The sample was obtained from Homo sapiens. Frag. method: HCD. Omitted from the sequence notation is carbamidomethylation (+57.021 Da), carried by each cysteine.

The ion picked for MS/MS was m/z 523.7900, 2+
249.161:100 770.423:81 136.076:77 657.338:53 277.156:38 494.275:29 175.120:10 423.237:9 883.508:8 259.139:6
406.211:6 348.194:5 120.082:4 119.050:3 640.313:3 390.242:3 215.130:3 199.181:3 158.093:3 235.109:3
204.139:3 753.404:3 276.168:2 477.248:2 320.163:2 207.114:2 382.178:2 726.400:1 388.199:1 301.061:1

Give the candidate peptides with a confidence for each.
YLLYAFTR
Conf.: 0.99

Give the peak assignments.
- 120.082: F immonium
- 136.076: Y immonium
- 158.093: y1-NH3
- 175.120: y1
- 207.114: int(YA-CO)
- 235.109: int(YA)
- 249.161: a2
- 276.168: y2
- 277.156: b2
- 320.163: int(AFT)
- 348.194: int(LYA)
- 382.178: int(YAF)
- 390.242: b3
- 406.211: y3-NH3
- 423.237: y3
- 477.248: y4-NH3
- 494.275: y4
- 640.313: y5-NH3
- 657.338: y5
- 753.404: b6-H2O
- 770.423: y6
- 883.508: y7

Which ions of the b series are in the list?
b2 and b3.

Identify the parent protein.
Arginine--tRNA ligase, cytoplasmic (RARS1, P54136), residues 533 to 540.

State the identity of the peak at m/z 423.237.
m/z 423.237 is identified as y3, representing the last 3 residues (FTR), charge 1+.

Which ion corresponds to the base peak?
m/z 249.161: a2, the first 2 residues (YL), charge 1+, minus CO.